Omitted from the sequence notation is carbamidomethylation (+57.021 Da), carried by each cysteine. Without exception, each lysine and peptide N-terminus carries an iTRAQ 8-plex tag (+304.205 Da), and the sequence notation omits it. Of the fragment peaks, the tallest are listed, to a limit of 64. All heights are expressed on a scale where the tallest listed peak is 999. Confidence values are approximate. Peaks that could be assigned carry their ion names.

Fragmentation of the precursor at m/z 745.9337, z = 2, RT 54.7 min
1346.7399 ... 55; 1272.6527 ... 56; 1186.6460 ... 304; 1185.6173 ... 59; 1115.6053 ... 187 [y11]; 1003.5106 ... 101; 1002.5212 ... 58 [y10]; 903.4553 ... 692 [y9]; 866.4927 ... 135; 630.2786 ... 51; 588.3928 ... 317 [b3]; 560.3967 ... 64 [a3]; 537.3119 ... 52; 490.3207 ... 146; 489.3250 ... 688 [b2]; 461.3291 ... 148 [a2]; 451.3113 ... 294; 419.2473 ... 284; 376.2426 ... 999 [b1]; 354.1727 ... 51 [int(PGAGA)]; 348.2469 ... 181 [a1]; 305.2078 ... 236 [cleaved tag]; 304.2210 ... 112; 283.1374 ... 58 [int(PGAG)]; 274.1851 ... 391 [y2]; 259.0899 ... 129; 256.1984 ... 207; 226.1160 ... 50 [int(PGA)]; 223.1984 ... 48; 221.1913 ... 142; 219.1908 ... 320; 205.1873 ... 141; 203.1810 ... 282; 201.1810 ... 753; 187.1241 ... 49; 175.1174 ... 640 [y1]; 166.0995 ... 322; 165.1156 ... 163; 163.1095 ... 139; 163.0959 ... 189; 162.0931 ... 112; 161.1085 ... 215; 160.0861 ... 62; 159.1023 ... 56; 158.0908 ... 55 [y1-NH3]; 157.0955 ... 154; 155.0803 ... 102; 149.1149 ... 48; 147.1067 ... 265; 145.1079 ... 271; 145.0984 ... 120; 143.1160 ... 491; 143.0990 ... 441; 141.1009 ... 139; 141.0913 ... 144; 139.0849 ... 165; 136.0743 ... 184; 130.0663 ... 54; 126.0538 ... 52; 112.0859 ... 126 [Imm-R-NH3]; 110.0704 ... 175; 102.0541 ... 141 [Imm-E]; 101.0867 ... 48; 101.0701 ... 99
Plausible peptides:
1. ALVPGAGAFEVR, probability 90%
PTMs: only the fixed ones
Formula: C61[13C]7H111N18[15N]O18
Share of listed intensity explained: 39%
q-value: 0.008
Protein: Chaperonin containing TCP1 subunit 6 (CCT6, Q9VXQ5)
Taxon: Drosophila melanogaster
Residues whose order the peaks leave open: P4-E10

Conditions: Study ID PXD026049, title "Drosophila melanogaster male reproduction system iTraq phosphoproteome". Sample origin: Drosophila melanogaster. Recorded for this sample: material: male reproductive system (testis, accessory gland, ejaculatory duct, ejaculatory bulb); extract: TiO2 phosphopeptide enrichment; mixed conditions: Wolbachia wMel-infected and uninfected males, 3 replicates each. The proteins were cleaved with trypsin. Fragment spectra were generated by HCD and measured on Q Exactive HF.